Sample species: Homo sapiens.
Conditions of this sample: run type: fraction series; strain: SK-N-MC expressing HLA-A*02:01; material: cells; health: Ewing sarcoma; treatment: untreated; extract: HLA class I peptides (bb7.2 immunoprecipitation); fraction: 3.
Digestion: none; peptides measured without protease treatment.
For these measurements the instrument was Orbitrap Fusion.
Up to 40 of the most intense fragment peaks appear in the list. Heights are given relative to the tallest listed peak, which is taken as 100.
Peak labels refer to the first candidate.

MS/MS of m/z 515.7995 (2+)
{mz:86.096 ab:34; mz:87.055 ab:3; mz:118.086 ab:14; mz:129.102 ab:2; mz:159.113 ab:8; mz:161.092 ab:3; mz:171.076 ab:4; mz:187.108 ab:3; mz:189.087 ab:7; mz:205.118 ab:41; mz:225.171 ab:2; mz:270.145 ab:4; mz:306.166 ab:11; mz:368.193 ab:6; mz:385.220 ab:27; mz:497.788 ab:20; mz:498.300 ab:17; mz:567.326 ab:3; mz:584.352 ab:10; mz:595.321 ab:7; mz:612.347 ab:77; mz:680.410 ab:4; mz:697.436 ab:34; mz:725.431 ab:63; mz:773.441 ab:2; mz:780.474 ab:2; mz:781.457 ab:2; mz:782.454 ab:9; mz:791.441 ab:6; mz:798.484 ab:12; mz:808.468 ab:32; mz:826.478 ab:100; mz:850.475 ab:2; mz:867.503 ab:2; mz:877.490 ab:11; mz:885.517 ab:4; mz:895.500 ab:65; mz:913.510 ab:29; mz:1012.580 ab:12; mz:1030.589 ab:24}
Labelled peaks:
118.086 → y1
205.118 → y2
306.166 → y3
385.220 → b3
498.300 → b4
612.347 → b5
725.431 → b6
826.478 → b7
913.510 → b8
187.108 → y2-H2O
368.193 → b3-NH3
595.321 → b5-NH3
808.468 → b7-H2O
895.500 → b8-H2O
584.352 → a5
697.436 → a6
798.484 → a7
885.517 → a8
1030.589 → p
161.092 → int. TS-CO
171.076 → int. TS-H2O
189.087 → int. TS
86.096 → imm. L/I
87.055 → imm. N
Interpretation: RLDINITSV [almost certain]
Mods: none | Chemical formula: C44H79N13O15 | Theoretical neutral mass: 1029.5819 Da | Share of listed intensity explained: 87% | Backbone bonds with an ion: 6 of 8 | Protein match: Intermembrane lipid transfer protein VPS13D (VPS13D, Q5THJ4) | Residues: 2799-2807 | Organism: Homo sapiens | Observed mass: 1029.584 Da | Order not fixed by the main ion series: R1-D3